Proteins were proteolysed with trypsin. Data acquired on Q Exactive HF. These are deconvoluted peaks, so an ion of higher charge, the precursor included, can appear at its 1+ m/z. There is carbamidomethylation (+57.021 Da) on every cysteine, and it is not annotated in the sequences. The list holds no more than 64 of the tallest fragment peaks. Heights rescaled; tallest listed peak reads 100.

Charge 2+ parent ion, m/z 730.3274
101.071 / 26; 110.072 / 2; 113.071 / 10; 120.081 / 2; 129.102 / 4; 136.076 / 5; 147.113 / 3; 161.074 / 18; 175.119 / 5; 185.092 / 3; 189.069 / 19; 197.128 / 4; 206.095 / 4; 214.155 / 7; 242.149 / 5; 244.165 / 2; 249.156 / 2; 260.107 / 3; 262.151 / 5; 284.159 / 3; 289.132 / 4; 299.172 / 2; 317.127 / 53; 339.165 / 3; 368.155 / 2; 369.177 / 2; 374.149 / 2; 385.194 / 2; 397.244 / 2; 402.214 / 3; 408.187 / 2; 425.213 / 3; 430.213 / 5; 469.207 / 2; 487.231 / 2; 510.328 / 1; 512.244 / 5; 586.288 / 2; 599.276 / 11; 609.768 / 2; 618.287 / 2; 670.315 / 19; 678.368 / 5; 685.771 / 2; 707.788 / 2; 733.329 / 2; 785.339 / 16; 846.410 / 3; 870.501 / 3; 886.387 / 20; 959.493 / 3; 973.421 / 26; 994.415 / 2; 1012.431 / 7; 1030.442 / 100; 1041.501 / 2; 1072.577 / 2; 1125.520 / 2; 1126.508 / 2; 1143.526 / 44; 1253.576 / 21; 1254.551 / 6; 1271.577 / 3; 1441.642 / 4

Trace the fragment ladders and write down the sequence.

Neutral mass 1458.640 Da (precursor m/z 730.3274, 2+).

y ions read from the C-terminal end; the starting point is water plus a proton (19.018):
y1 175.119: +156.101 = R
y2 262.151: +87.032 = S
y3 425.213: +163.062 = Y
y4 512.244: +87.031 = S
y5 599.276: +87.032 = S
y6 670.315: +71.039 = A
y7 785.339: +115.024 = D
y8 886.387: +101.048 = T
y9 973.421: +87.034 = S
y10 1030.442: +57.021 = G
y11 1143.526: +113.084 = L/I
y12 1271.577: +128.051 = Q
Last y -> MH+ (whole peptide): 188.07 = a gap consistent with G + M, or S + T

b series, read from the N-terminus, starting from a proton (1.007):
b2 189.069: +188.062 = a gap consistent with G + M, or S + T
b3 317.127: +128.058 = Q
b4 430.213: +113.086 = L/I
b5 487.231: +57.018 = G

Result: (188.062 Da)QLGSTDASSYSR, incomplete where a mass is shown. Leu and Ile weigh the same, so both are written L.

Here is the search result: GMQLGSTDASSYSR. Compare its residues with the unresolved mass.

- GM: calculated 188.062, observed 188.062
Calculated mass 1458.641 Da; observed 1458.640 Da.

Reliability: 99%
Interpreted peaks: 101.07: immonium Q; 136.08: immonium Y; 161.07: a2; 175.12: y1; 189.07: b2; 214.16: int(QL-CO); 242.15: int(QL); 260.11: int(MQ); 262.15: y2; 289.13: a3; 299.17: int(QLG); 317.13: b3; 402.21: a4; 408.19: y3-NH3; 425.21: y3; 430.21: b4; 487.23: b5; 512.24: y4; 599.28: y5; 670.32: y6; 785.34: y7; 886.39: y8; 973.42: y9; 1012.43: y10-H2O; 1030.44: y10; 1125.52: y11-H2O; 1126.51: y11-NH3; 1143.53: y11; 1253.58: y12-H2O; 1254.55: y12-NH3; 1271.58: y12